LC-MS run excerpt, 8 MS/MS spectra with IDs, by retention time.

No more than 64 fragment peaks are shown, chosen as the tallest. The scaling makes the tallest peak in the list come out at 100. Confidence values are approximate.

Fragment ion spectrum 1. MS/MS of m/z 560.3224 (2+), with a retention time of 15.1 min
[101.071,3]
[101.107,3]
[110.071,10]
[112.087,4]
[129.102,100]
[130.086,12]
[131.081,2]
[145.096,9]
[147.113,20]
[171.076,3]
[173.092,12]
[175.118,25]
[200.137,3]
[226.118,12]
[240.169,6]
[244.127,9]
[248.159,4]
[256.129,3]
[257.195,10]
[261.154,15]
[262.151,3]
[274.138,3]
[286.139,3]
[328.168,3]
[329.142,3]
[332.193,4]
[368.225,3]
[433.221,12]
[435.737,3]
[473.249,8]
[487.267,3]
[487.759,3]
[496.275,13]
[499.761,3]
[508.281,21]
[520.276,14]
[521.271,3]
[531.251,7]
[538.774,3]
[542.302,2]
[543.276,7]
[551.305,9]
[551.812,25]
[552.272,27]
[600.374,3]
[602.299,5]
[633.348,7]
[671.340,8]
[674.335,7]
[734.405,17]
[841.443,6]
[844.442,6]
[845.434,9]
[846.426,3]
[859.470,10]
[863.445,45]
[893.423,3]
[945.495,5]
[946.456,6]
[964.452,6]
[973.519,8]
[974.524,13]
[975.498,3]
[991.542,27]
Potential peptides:
* KKETISTANK [almost certain, 99%]
Annotation:
a1+ 101.107
y1-H2O+ 129.102
y1-NH3+ 130.086
TA-CO internal 145.096
y1+ 147.113
TA internal 173.092
b2-NH3+ 240.169
y2-NH3+ 244.127
b2+ 257.195
y2+ 261.154
y3+ 332.193
b3-H2O+ 368.225
b9++ 487.267
y9-NH3++ 487.759
y9++ 496.275
y5+ 520.276
precursor-NH3++ 551.812
b5+ 600.374
y6+ 633.348
y7+ 734.405
y8-H2O+ 845.434
y8-NH3+ 846.426
y8+ 863.445
b9+ 973.519
y9-NH3+ 974.524
y9+ 991.542

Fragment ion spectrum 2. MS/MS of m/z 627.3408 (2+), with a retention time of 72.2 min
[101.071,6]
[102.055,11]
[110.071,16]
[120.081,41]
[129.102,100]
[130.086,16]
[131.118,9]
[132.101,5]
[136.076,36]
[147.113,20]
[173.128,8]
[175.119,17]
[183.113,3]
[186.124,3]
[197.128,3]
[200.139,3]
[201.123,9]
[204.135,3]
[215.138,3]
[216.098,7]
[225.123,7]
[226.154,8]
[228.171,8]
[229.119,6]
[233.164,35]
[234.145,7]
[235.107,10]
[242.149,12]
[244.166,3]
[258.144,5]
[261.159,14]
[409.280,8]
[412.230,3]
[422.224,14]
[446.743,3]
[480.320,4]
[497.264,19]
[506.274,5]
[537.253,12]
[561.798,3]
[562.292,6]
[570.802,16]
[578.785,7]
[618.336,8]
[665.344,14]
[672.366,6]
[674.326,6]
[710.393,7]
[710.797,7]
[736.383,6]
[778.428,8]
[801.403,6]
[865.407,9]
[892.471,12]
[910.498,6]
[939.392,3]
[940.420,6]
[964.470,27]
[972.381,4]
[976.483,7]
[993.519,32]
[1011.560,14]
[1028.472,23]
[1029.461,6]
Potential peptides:
* LFTNLKDTSSK [almost certain, 99%]
Annotation:
imm F 120.081
y1-H2O+ 129.102
y1-NH3+ 130.086
y1+ 147.113
a2+ 233.164
y2+ 234.145
b2+ 261.159
y4+ 422.224
y8++ 446.743
y9++ 497.264
y5+ 537.253
y10-H2O++ 561.798
y10++ 570.802
precursor-H2O++ 618.336
y6+ 665.344
y7+ 778.428
y8+ 892.471
y9+ 993.519

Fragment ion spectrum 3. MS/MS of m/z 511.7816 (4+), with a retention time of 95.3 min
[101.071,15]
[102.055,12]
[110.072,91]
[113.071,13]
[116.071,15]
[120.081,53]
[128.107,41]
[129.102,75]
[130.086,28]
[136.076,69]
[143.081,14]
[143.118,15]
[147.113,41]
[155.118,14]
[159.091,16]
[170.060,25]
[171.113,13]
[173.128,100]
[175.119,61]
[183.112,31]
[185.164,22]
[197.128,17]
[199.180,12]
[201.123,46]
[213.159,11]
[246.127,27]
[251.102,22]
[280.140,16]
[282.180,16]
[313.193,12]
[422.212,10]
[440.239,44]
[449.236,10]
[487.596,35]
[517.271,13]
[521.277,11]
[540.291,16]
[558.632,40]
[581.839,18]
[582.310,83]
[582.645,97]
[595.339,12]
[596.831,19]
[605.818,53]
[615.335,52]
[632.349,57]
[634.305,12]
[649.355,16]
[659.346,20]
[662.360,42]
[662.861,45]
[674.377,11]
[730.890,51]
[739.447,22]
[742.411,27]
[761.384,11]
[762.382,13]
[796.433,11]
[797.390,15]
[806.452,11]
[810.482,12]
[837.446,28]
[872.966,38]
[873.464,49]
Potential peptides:
* VTVAGGVHISGLHTESAPRR [highly likely, 90%]
Annotation:
imm E 102.055
imm H 110.072
a2+ 173.128
y1+ 175.119
b2-H2O+ 183.112
b2+ 201.123
b3-H2O+ 282.180
y13+++ 487.596
y16+++ 558.632
y17+++ 582.310
y17+++ M+1 582.645
y11++ 605.818
y18+++ 615.335
y12++ 662.360
y12++ M+1 662.861
y13++ 730.890
y16++ 837.446
y17++ 872.966
y17++ M+1 873.464

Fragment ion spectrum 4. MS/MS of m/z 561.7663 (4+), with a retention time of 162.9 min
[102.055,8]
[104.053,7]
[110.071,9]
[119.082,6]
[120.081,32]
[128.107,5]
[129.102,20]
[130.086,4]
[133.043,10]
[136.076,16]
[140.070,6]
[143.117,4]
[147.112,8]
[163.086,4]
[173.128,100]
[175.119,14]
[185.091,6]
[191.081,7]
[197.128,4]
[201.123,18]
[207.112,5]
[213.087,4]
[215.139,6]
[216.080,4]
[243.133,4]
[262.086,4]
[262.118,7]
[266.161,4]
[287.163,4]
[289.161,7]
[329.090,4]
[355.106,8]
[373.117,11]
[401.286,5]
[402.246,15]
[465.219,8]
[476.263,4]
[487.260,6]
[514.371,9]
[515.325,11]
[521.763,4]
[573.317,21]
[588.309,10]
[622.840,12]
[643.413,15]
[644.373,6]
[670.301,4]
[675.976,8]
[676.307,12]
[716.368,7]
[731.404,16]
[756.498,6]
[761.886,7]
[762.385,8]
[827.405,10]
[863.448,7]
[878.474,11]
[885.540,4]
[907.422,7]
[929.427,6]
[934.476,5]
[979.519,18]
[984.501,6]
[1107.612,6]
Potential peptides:
* SLETC[+57.0215]MYDHKTFSEILNR [almost certain, 99%]
Annotation:
imm E 102.055
imm M 104.053
imm H 110.071
imm F 120.081
imm C(cam) 133.043
imm Y 136.076
a2+ 173.128
y1+ 175.119
b2+ 201.123
LE-CO internal 215.139
LE internal 243.133
TC[+57.0215] internal 262.086
HK internal 266.161
y2+ 289.161
y3+ 402.246
y4+ 515.325
y10++ 622.840
y5+ 644.373
y6+ 731.404
y12++ 761.886
y12++ M+1 762.385
y13++ 827.405
y7+ 878.474
y14++ 907.422
y8+ 979.519
y9+ 1107.612

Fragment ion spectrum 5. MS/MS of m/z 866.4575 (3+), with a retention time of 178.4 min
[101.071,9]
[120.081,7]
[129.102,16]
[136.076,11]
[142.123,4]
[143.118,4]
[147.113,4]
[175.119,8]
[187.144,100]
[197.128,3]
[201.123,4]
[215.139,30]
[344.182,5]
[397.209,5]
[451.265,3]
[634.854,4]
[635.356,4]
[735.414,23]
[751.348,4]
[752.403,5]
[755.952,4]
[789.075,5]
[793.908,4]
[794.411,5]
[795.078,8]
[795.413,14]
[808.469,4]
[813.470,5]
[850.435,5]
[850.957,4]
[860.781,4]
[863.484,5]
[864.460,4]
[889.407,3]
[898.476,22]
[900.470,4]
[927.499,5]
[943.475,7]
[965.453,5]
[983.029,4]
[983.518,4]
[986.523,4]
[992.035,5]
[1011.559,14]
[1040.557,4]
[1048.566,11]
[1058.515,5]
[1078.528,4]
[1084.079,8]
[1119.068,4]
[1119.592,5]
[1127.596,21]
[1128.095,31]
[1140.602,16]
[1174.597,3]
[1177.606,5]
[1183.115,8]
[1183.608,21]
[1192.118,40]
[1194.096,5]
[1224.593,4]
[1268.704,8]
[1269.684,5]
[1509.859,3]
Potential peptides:
* TIESANQQTDKLKELYGQVLYR [almost certain, 99%]
Annotation:
imm Q 101.071
imm Y 136.076
y1+ 175.119
a2+ 187.144
b2-H2O+ 197.128
b2+ 215.139
b3+ 344.182
y3+ 451.265
y10++ 634.854
y10++ M+1 635.356
y6+ 735.414
b14++ 793.908
b14++ M+1 794.411
y20+++ 795.078
y20+++ M+1 795.413
b15++ 850.435
precursor-NH3+++ 860.781
y14++ 863.484
y7+ 898.476
y15++ 927.499
y16-NH3++ 983.029
y8+ 1011.559
y17++ 1048.566
y18++ 1084.079
y19-NH3++ 1119.068
y19++ 1127.596
y19++ M+1 1128.095
y9+ 1140.602
y20-H2O++ 1183.115
y20-NH3++ 1183.608
y20++ 1192.118
y10+ 1268.704
y12+ 1509.859

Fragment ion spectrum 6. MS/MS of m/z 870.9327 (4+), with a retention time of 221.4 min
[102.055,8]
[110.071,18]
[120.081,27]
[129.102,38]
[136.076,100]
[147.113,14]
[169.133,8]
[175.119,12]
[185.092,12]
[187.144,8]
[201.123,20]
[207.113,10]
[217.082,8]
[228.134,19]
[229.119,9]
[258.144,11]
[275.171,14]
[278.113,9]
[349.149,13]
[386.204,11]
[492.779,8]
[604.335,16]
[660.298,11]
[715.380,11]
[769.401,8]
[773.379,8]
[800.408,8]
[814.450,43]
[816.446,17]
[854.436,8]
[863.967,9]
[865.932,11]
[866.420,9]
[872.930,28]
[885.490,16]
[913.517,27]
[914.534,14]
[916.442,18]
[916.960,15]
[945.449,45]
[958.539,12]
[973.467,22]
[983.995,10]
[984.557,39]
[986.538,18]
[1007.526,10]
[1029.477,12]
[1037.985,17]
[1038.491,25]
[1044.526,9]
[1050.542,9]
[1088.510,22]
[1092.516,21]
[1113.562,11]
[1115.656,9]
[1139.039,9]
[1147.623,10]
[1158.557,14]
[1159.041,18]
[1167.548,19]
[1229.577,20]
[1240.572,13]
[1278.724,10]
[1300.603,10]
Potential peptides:
* INMKDLVVAYGTTENSPVTFAHFPEDTVEQK [almost certain, 99%]
Annotation:
imm E 102.055
imm H 110.071
imm F 120.081
y1-H2O+ 129.102
imm Y 136.076
y1+ 147.113
SP internal 185.092
VT internal 201.123
DT internal 217.082
b2+ 228.134
DL internal 229.119
y2-NH3+ 258.144
y2+ 275.171
y3-H2O+ 386.204
b9++ 492.779
y5+ 604.335
b6+ 715.380
b7+ 814.450
precursor-H2O++++ 866.420
y15++ 872.930
b8+ 913.517
y16++ 916.442
y8+ 945.449
y17++ 973.467
b9+ 984.557
y18-NH3++ 1029.477
y18++ 1037.985
y18++ M+1 1038.491
y19++ 1088.510
y9+ 1092.516
y20++ 1139.039
b10+ 1147.623
y21-H2O++ 1158.557
y21-NH3++ 1159.041
y21++ 1167.548
y10+ 1229.577
y22-NH3++ 1240.572
y11+ 1300.603

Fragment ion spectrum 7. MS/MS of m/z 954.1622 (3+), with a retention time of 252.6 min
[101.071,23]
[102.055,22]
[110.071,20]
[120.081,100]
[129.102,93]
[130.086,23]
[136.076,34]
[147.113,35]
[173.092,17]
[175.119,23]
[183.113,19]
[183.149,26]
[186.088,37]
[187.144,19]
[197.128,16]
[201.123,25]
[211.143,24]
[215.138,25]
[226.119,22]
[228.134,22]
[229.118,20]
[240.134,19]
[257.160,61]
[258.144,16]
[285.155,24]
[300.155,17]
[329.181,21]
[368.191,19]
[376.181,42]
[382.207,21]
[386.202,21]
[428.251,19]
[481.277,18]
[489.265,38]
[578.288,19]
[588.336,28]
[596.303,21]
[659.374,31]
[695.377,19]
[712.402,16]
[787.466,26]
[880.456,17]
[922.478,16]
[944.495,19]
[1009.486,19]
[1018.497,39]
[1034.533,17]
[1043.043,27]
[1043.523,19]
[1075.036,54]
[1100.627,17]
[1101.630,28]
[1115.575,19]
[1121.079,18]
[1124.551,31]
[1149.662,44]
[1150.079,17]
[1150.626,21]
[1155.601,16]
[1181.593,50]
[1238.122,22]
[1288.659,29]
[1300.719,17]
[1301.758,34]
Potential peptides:
* GAGVTLNVLEM[+15.9949]TSEDLENALKAVINDK [almost certain, 98%]
Annotation:
a2+ 101.071
imm E 102.055
y1-H2O+ 129.102
y1-NH3+ 130.086
y1+ 147.113
VT-H2O internal 183.113
b3+ 186.088
TL-CO internal 187.144
TL-H2O internal 197.128
VT internal 201.123
TL internal 215.138
LN internal 228.134
DL internal 229.118
GVT-H2O internal 240.134
a4+ 257.160
GVT internal 258.144
b4+ 285.155
TLN internal 329.181
b5-H2O+ 368.191
y3+ 376.181
b5+ 386.202
VTLN internal 428.251
b6-H2O+ 481.277
y4+ 489.265
y5+ 588.336
b7-NH3+ 596.303
y6+ 659.374
b8-NH3+ 695.377
b8+ 712.402
y7+ 787.466
y16++ 880.456
y18-H2O++ 1009.486
y18++ 1018.497
y19-CH4SO++ 1043.043
y19++ 1075.036
y20-H2O++ 1115.575
y21++ 1181.593
y22++ 1238.122
y23++ 1288.659

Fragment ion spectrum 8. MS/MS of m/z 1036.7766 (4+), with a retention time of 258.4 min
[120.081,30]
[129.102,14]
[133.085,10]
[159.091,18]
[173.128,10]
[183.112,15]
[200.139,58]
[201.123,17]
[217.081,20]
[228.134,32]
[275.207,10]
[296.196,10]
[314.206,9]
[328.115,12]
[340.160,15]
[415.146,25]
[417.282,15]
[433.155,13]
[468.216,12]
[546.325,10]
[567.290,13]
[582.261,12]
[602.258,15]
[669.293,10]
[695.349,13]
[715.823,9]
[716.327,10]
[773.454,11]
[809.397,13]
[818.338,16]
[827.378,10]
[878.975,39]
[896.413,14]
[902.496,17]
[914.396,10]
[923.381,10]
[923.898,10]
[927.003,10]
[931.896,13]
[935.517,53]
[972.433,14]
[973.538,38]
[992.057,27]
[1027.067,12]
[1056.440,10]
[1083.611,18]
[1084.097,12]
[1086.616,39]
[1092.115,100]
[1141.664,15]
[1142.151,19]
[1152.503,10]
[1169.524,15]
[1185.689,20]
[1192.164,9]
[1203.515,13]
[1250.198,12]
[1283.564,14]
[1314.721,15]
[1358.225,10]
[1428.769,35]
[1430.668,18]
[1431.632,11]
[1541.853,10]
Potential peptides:
* NLPGGQQNSSWNFSEDTVISILNTINEVIAENLEAAKK [almost certain, 99%]
Annotation:
imm F 120.081
y1-H2O+ 129.102
imm W 159.091
TV-CO internal 173.128
TV-H2O internal 183.112
a2+ 200.139
TV internal 201.123
SE internal 217.081
b2+ 228.134
y2+ 275.207
TVI-H2O internal 296.196
TVI internal 314.206
PGGQ internal 340.160
y4+ 417.282
SEDT internal 433.155
PGGQQ internal 468.216
y5+ 546.325
b6+ 567.290
PGGQQN internal 582.261
b7+ 695.349
y7+ 773.454
b8+ 809.397
y16++ 878.975
b9+ 896.413
y8+ 902.496
y17-NH3++ 927.003
y17++ 935.517
y9+ 973.538
y18++ 992.057
y19-NH3++ 1027.067
y20-NH3++ 1083.611
y10+ 1086.616
y20++ 1092.115
y21++ 1141.664
b11-NH3+ 1152.503
b11+ 1169.524
y11+ 1185.689
y22++ 1192.164
b12+ 1283.564
y12+ 1314.721
y13+ 1428.769
b13+ 1430.668
y14+ 1541.853

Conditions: Sample: Homo sapiens. Conditions of this sample: material: cell line; strain: OVCA433. Cleavage enzyme: trypsin. Fragment ions were generated by HCD.